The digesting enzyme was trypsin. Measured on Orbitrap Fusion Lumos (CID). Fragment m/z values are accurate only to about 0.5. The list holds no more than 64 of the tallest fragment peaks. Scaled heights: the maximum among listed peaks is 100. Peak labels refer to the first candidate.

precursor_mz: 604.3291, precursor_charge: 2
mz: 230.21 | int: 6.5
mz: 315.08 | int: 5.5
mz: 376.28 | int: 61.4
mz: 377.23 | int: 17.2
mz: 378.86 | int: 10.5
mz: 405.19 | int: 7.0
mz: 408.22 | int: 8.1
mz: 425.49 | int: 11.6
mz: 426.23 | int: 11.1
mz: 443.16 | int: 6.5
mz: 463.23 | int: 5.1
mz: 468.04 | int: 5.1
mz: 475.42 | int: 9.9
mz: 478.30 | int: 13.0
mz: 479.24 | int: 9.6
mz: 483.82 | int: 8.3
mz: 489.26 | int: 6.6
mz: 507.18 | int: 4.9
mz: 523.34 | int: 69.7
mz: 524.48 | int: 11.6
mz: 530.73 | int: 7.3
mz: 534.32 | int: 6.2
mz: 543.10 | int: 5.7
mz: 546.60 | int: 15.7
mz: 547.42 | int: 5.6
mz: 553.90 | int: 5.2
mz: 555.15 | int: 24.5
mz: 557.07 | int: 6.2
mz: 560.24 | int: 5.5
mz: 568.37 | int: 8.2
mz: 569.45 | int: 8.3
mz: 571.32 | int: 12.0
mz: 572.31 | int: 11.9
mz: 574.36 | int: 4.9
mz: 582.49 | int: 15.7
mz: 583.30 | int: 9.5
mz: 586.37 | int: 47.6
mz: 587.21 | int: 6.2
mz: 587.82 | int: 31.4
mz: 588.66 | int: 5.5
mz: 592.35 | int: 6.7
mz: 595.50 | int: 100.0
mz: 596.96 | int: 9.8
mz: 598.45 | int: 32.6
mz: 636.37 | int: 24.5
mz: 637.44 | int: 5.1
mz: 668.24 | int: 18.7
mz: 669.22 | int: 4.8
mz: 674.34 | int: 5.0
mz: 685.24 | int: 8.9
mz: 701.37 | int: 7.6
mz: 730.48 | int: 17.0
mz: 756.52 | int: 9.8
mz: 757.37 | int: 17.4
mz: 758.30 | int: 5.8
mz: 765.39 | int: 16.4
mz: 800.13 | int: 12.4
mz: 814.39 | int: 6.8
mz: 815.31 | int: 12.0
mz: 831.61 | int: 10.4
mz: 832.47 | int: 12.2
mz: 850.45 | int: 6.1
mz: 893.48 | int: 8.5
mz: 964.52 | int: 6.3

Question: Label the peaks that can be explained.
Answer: y(1) +K[TMT6plex] 376.28, y(2) +F 523.34, y(3) +L 636.37, y(4) +E 765.39, y(5) +Q 893.48, y(6) +A 964.52, b(3) +QDA 315.08, b(4) +Q 443.16, b(6) +EL 685.24, b(7) +F 832.47, b(4)-NH3 426.23, b(5)-NH3 555.15, b(6)-NH3 668.24, b(7)-H2O 814.39, b(7)-NH3 815.31, p-H2O^2 595.50, y(1) M+1 377.23, y(2) M+1 524.48, y(3) M+1 637.44, b(6)-NH3 M+1 669.22

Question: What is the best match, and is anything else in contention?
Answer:
- QDAQELFK[TMT6plex], 0.99